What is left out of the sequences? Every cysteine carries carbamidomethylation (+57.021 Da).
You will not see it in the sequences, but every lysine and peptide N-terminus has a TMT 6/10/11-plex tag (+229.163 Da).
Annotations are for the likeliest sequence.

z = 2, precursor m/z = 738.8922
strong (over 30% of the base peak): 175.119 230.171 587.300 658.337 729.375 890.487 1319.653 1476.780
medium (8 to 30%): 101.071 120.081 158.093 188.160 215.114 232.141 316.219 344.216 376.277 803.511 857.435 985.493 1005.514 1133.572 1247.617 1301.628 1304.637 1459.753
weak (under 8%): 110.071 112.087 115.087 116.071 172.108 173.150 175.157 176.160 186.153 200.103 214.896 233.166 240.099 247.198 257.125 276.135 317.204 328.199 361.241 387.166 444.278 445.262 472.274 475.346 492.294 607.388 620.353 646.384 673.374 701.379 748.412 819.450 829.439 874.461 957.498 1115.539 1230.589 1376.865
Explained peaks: 1476.78: precursor | 230.17: tag ion | 890.49: y8 | 587.30: b3 | 658.34: b4 | 729.38: b5 | 175.12: y1 | 344.22: b1 | 857.44: b6 | 985.49: b7 | 120.08: imm F | 1133.57: y10 | 101.07: imm Q | 158.09: y1-NH3 | 316.22: a1 | 232.14: y2 | 215.11: y2-NH3 | 1005.51: y9 | 112.09: imm R-NH3 | 472.27: b2 | 819.45: y7 | 492.29: y4 | 200.10: internal AQ | 257.13: internal QQ | 444.28: a2 | 748.41: y6 | 1115.54: b8-NH3 | 328.20: y3-NH3 | 620.35: y5 | 276.14: internal QF | 172.11: internal AQ-CO | 829.44: a6 | 701.38: a5 | 957.50: a7
Potential peptides:
1. NQDAAQQFLGR [0.99]
Modifications: only the fixed ones; Calculated mass: 1475.7684 Da; Mass error: +1.0 ppm; Explained intensity: 69%; Bond coverage: 9 of 10; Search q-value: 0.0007; From protein: Spectrin beta chain, non-erythrocytic 2 (SPTBN2, O15020); Location: 1263-1273; Species: Homo sapiens

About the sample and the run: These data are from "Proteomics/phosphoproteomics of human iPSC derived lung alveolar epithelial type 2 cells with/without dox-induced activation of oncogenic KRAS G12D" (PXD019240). The sample material stems from Homo sapiens. Sample details: strain: iPSC line with NKX2-1 GFP and SFTPC tdTomato reporters; material: iPSC-derived alveolar epithelial type 2 cells; genotype: doxycycline-inducible KRAS G12D in AAVS1; extract: whole proteome; tmt mix: doxycycline vs vehicle. The protease used was trypsin. Spectra from Q Exactive HF-X. Fragment m/z values are singly charged equivalents where a charge could be assigned, and as recorded otherwise.